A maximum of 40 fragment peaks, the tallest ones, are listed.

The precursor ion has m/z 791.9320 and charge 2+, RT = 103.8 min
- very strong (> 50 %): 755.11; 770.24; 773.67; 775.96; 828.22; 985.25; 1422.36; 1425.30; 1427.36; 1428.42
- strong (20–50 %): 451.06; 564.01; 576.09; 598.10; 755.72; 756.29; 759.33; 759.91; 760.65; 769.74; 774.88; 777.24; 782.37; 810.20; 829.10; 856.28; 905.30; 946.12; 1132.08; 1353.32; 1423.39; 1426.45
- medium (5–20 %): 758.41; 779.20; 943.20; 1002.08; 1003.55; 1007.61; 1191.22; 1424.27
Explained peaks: 451.06 is y1, 598.10 is y2, 828.22 is y4, 943.20 is y5, 1191.22 is y7, 755.11 is b4, 856.28 is b5, 985.25 is b6, 1132.08 is b7, 829.10 is y4 M+1
Leading candidate: [TMTpro]-STFDTEFK[TMTpro] [very high, 99%]
Mods: a TMTpro tag on the N-terminus and a TMTpro tag on K8 | Monoisotopic mass: 1581.8536 Da | Precursor mass error: -2.6 ppm | Matched intensity: 28% | Bonds covered: 6 of 7 | Observed mass: 1581.849 Da

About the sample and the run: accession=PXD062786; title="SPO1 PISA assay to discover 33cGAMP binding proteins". Sampled organism(s): Bacillus phage SPO1. Sample details: material: phage-infected cell lysate; extract: soluble protein after heat treatment (PISA); multiplexed conditions: buffer control, 3′3′-cGAMP 200 µM, 3′3′-cGG 200 µM; heat gradient 48–58 °C. Enzyme used for proteolysis: trypsin. Fragmentation: CID; instrument: Orbitrap Eclipse. Fragments were measured at unit resolution, so match them within 0.5 m/z.